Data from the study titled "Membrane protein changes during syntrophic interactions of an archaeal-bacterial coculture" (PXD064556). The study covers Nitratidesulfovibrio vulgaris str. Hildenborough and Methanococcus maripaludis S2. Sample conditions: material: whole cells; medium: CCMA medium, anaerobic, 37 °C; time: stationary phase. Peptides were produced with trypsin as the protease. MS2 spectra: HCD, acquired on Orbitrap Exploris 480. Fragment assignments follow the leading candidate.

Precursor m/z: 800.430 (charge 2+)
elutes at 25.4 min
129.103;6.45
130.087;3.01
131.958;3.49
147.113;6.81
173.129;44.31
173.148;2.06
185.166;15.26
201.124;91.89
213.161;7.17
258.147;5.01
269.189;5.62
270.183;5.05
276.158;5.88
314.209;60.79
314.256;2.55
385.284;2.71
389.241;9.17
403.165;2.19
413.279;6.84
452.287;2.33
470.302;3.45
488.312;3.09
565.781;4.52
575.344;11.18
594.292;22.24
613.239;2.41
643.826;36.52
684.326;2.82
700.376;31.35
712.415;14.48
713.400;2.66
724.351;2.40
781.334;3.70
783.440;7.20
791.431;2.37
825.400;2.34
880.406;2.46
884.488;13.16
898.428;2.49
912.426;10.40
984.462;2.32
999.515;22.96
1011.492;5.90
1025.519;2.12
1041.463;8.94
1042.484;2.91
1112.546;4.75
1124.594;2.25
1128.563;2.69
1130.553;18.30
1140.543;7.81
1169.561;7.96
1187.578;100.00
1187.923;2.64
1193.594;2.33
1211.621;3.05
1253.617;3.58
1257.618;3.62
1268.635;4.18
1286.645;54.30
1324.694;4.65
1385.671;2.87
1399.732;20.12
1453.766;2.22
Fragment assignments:
* 129.103 = y1-18
* 130.087 = y1-17
* 147.113 = y1
* 173.129 = a2
* 185.166 = int(VI-28)
* 201.124 = b2
* 213.161 = int(VI)
* 258.147 = y2-18
* 270.183 = int(IVG)
* 276.158 = y2
* 314.209 = b3
* 385.284 = a4
* 389.241 = y3
* 403.165 = int(VGMD)
* 413.279 = b4
* 452.287 = b5-18
* 470.302 = b5
* 488.312 = y4
* 565.781 = y10^2+
* 575.344 = y5
* 594.292 = y11^2+
* 643.826 = y12^2+
* 700.376 = y13^2+
* 783.440 = y7
* 791.431 = prec-18^2+
* 884.488 = y8
* 999.515 = y9
* 1025.519 = b10
* 1112.546 = b11
* 1130.553 = y10
* 1169.561 = y11-18
* 1187.578 = y11
* 1193.594 = b12-18
* 1211.621 = b12
* 1268.635 = y12-18
* 1286.645 = y12
* 1324.694 = b13
* 1399.732 = y13
Candidates, best first:
1. TVIVGMDTAHSVLEK	very strong, 99%
Molecular formula: C69H118N18O23S
Calculated monoisotopic mass: 1598.8338 Da
Cleavages seen: 12 of 14
Source protein: Methyl-coenzyme M reductase subunit alpha (mcrA, Q6LWZ5)
Taxon: Methanococcus maripaludis
Residues the ladder does not order: T1-V2, A9-H10